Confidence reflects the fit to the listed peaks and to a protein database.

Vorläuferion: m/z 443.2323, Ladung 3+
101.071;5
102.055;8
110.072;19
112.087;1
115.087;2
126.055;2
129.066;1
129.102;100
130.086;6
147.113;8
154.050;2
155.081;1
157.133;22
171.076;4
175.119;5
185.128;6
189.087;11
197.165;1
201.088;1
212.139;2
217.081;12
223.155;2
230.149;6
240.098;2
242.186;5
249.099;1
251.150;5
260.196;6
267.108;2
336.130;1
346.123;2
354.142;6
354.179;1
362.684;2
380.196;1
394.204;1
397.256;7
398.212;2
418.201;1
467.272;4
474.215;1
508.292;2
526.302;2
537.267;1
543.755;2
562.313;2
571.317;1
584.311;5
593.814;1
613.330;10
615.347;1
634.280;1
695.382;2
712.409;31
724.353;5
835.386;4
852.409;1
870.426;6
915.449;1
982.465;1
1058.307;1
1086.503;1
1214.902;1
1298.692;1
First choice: LKSEEQSEHLK
How sure: high, 99%
PTMs: none
Theoretical neutral mass: 1326.6779 Da
Explained intensity: 56%
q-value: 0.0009
From protein: GrpE protein homolog, mitochondrial (grpe, Q9P5U4)
Protein positions: 146-156
Species: Neurospora crassa
Observed mass: 1326.675 Da
Annotation:
| m/z | ion |
|---|---|
| 147.113 | y1 |
| 260.196 | y2 |
| 397.256 | y3 |
| 526.302 | y4 |
| 613.330 | y5 |
| 870.426 | y7 |
| 1086.503 | y9 |
| 543.755 | y9^2 |
| 242.186 | b2 |
| 129.102 | y1-18 |
| 130.086 | y1-17 |
| 508.292 | y4-18 |
| 724.353 | y6-17 |
| 362.684 | y6-17^2 |
| 852.409 | y7-18 |
| 336.130 | int. SEH-18 |
| 346.123 | int. SEE |
| 354.142 | int. SEH |
| 101.071 | Q immonium |
| 102.055 | E immonium |
| 110.072 | H immonium |

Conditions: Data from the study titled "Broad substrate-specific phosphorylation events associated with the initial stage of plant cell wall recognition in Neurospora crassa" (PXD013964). The sample analysed here came from Neurospora crassa. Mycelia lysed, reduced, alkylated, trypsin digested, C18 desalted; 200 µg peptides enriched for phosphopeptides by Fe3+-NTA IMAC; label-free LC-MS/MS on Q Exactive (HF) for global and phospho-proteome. Experimental condition: strain: FGSC 2489; genotype: wild type; medium: Vogel's salts, pre-grown on 2% sucrose; treatment: glucomannodextrins; dose: 2 mM; time: 2 minute. The proteins underwent trypsin digestion.